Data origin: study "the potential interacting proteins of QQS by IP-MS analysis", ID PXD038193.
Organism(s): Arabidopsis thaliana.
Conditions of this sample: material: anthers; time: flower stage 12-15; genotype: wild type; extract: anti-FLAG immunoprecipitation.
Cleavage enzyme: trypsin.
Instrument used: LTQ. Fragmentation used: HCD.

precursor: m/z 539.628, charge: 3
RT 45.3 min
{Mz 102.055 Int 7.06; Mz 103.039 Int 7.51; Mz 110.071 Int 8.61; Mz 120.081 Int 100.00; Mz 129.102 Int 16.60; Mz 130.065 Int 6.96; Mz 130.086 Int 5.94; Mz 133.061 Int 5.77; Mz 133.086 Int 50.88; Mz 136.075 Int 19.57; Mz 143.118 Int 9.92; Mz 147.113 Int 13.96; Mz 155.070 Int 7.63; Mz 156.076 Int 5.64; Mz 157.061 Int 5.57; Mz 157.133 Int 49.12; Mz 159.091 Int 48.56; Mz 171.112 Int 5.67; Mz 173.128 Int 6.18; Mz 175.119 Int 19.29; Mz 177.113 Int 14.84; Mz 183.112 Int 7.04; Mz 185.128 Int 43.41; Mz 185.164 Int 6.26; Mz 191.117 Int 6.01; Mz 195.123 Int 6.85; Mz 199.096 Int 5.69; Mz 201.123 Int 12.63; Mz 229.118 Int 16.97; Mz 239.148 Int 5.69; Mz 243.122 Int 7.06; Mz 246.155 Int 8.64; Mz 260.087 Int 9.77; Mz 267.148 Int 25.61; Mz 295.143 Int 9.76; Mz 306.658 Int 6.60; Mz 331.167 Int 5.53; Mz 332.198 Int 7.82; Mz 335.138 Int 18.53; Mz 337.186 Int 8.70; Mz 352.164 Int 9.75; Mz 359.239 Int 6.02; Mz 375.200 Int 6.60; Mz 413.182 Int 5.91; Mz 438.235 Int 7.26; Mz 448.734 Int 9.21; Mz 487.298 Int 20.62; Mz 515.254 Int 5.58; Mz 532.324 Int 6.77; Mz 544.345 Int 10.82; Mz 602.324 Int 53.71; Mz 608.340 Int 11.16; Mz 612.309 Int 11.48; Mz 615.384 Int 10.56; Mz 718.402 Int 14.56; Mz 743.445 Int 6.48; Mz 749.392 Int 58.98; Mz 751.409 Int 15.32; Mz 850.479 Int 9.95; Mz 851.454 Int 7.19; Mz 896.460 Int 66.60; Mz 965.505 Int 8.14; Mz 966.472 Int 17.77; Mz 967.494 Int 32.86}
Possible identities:
* EGLMVGISSGAAAAAAIK, uncertain, 60%
Precursor neutral mass: 1615.862 Da
Peak identities: 147.113 y1, 544.345 y6, 615.384 y7, 743.445 y9, 129.102 y1-H2O, 130.086 y1-NH3, 413.182 b4-H2O, 102.055 a1